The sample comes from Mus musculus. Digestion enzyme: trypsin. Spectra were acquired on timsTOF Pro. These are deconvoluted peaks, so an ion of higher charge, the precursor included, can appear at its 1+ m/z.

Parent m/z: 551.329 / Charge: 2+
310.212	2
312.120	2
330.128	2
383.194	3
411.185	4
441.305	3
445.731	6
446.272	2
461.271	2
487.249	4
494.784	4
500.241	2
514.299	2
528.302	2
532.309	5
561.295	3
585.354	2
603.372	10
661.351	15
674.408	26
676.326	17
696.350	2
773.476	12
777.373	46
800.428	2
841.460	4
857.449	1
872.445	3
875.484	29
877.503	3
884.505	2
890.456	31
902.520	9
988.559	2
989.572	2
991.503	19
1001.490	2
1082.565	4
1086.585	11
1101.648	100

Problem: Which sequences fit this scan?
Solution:
1. LLK(+86.04)EAGTVGK - probable

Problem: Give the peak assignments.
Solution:
| m/z | ion |
|---|---|
| 441.305 | b3 |
| 461.271 | y5 |
| 494.784 | y9²⁺ |
| 514.299 | y6-H2O |
| 532.309 | y6 |
| 661.351 | y7 |
| 875.484 | y8 |
| 988.559 | y9 |
| 1101.648 | precursor |

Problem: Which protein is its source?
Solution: Ketosamine-3-kinase (Fn3krp, Q8K274), residues 121 to 130.